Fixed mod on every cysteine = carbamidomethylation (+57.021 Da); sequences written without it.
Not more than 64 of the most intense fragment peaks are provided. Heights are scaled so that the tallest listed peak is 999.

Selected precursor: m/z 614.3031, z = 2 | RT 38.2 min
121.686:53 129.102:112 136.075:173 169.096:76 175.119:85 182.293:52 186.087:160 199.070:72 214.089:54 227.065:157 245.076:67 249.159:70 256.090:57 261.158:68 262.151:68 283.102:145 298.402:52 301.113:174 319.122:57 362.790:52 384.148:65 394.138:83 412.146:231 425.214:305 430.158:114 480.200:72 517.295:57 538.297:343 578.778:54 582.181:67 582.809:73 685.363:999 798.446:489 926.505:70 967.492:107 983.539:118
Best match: EDGQIFIYSR
Chance of being right: 99%
Chemical formula: C55H82N14O18 | Calculated monoisotopic mass: 1226.5932 Da | Precursor mass error: -1.2 ppm | Explained intensity: 72% | Bond coverage: 8 of 9 | From protein: DNA ligase 1 (lig-1, Q27474) | Protein positions: 301-310 | Species: Caenorhabditis elegans | Precursor neutral mass: 1226.592 Da | Order not shown by the fragments: E1-D2
Identified fragments:
m/z 136.075: imm Y
m/z 175.119: y_1
m/z 186.087: int GQ
m/z 227.065: b_2-H2O
m/z 245.076: b_2
m/z 261.158: int IF
m/z 262.151: y_2
m/z 301.113: int DGQ
m/z 412.146: b_4-H2O
m/z 425.214: y_3
m/z 430.158: b_4
m/z 538.297: y_4
m/z 685.363: y_5
m/z 798.446: y_6
m/z 926.505: y_7
m/z 983.539: y_8

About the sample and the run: The biological material was derived from Caenorhabditis elegans. Sample conditions: material: embryos; treatment: heat stress (26 °C); extract: GFP-Trap immunoprecipitation. The enzyme used for digestion was trypsin. Run on Orbitrap Exploris 480, fragmented with HCD.